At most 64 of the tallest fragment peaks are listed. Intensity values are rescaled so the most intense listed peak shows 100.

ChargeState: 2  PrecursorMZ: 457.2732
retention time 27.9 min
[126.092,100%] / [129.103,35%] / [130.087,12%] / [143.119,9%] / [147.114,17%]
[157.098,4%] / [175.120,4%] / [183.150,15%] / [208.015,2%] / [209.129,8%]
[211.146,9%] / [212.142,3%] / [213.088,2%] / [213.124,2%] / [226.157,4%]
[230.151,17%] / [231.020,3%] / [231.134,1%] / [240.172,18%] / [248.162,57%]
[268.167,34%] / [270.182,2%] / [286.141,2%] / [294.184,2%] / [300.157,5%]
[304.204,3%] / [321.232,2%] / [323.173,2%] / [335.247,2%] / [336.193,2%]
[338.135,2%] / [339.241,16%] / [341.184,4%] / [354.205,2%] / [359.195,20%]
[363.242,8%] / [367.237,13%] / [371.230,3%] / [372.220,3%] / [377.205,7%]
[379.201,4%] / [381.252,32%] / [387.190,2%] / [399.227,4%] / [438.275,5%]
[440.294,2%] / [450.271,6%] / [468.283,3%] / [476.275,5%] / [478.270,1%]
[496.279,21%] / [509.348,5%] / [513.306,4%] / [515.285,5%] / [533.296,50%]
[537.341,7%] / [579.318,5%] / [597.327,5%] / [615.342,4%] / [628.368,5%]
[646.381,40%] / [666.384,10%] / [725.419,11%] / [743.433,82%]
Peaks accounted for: y1 +K = 147.11, y2 +T = 248.16, y3 +E = 377.21, y4 +V = 476.28, y5 +G = 533.30, y6 +L = 646.38, y7 +P = 743.43, y7^2+ = 372.22, b2 +[Acetyl]-KP = 268.17, b3 +L = 381.25, b4 +G = 438.28, b5 +V = 537.34, b6 +E = 666.38, y1-H2O = 129.10, y1-NH3 = 130.09, y2-H2O = 230.15, y2-NH3 = 231.13, y3-H2O = 359.20, y5-H2O = 515.29, y6-H2O = 628.37, y7-H2O = 725.42, b3-H2O = 363.24, a1 = 143.12, a2 = 240.17, a5 = 509.35, int GV = 157.10, int PL-CO = 183.15, int PL = 211.15, int LGV = 270.18, int GVE = 286.14, int PLGV = 367.24, int GVET = 387.19, int LGVE = 399.23, int PLGVE = 496.28, int PLGVET = 597.33
Peptide candidates:
  [Acetyl]-KPLGVETK (prob. 0.99)
Formula: C41H72N10O13 | Precursor mass error: +4.2 ppm | Intensity explained: 74% | Bond coverage: 7 of 7 | Protein: Sciellin (SCEL, O95171) | Taxon: Homo sapiens | Measured neutral mass: 912.532 Da | Order taken from the database: none

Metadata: The sample is from Homo sapiens. The proteins underwent trypsin digestion. Which fragmentation method? HCD.